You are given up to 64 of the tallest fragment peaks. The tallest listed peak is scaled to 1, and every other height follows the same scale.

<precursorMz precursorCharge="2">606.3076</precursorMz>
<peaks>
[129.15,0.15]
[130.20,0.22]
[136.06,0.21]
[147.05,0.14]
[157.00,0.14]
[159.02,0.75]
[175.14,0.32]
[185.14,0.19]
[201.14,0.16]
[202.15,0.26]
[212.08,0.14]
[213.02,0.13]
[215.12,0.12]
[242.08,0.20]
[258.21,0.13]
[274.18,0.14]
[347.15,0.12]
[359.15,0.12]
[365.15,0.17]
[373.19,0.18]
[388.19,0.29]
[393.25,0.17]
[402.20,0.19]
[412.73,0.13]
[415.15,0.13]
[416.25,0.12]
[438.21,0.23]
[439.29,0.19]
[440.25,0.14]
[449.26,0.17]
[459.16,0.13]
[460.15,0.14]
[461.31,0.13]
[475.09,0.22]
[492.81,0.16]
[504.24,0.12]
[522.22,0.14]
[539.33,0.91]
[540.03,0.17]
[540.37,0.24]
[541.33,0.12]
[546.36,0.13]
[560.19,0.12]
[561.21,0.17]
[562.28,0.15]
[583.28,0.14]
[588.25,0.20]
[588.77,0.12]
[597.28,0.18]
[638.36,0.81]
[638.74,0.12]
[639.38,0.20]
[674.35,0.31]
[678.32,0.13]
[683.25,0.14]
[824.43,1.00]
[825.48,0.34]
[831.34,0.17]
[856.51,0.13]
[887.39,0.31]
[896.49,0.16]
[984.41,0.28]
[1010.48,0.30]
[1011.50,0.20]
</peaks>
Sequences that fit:
* SNWWVHQVR, firm
Modified residues: none; Formula: C56H78N18O13; Mass error: +0.9 ppm; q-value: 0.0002; Measured neutral mass: 1210.601 Da; Stretches of unproven order: S1-N2
Matched peaks: [(824.43, "y_6"), (539.33, "y_4"), (638.36, "y_5"), (159.02, "imm W"), (825.48, "y_6 13C"), (175.14, "y_1"), (1010.48, "y_7"), (388.19, "b_3"), (202.15, "b_2"), (1011.50, "y_7 13C"), (185.14, "b_2-NH3"), (402.20, "y_3"), (597.28, "precursor-H2O 2+"), (274.18, "y_2"), (412.73, "y_6 2+")]

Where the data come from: The sample material stems from Trichodesmium erythraeum IMS101. The sample: strain: IMS101. Proteolytic enzyme: trypsin. Data were collected on Orbitrap Fusion. Low-resolution MS/MS; allow 0.5 m/z on fragment masses.